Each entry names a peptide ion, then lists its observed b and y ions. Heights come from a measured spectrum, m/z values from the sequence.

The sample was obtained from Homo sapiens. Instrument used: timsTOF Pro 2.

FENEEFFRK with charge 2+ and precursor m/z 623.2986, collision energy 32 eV
(277.12 25) [b2]
(303.21 21) [y2]
(391.16 39) [b3]
(450.28 33) [y3]
(520.20 20) [b4]
(597.35 97) [y4]
(649.25 16) [b5]
(726.39 37) [y5]
(796.31 11) [b6]
(855.44 61) [y6]
(943.38 2) [b7]
(969.48 100) [y7]
(1098.52 10) [y8]
(1099.48 10) [b8]

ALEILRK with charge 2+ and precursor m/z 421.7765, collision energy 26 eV
(303.21 11) [y2]
(314.17 8) [b3]
(416.30 16) [y3]
(529.38 33) [y4]
(658.42 100) [y5]
(696.44 20) [b6]
(771.51 13) [y6]

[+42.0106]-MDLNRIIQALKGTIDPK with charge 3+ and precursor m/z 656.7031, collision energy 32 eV
(244.17 94) [y2]
(336.66 51) [b5(2+)]
(449.74 45) [b7(2+)]
(605.83 58) [b10(2+)]
(630.35 20) [y6]
(672.31 38) [b5]
(698.39 35) [b12(2+)]
(758.44 31) [y7]
(783.97 67) [y14(2+)]
(785.40 35) [b6]
(805.46 40) [b14(2+)]
(862.97 100) [b15(2+)]
(871.52 18) [y8]
(898.48 9) [b7]
(1026.54 20) [b8]
(1070.62 22) [y10]
(1097.58 47) [b9]
(1210.66 9) [b10]

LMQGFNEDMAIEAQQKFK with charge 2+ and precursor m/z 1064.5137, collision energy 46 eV
(373.19 56) [b3]
(422.28 100) [y3]
(550.33 15) [y4]
(577.28 51) [b5]
(678.39 51) [y5]
(691.32 56) [b6]
(749.43 25) [y6]
(878.47 63) [y7]
(935.39 41) [b8]
(991.56 28) [y8]
(1062.59 45) [y9]
(1250.55 30) [b11]
(1308.66 25) [y11]
(1437.70 5) [y12]
(1551.75 11) [y13]

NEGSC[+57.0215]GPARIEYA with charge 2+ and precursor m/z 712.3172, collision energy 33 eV
(244.09 86) [b2]
(605.20 46) [b6]
(773.29 73) [b8]
(819.44 66) [y7]
(876.46 44) [y8]
(929.39 61) [b9]
(1036.49 100) [y9]
(1042.47 36) [b10]
(1171.52 35) [b11]
(1180.54 52) [y11]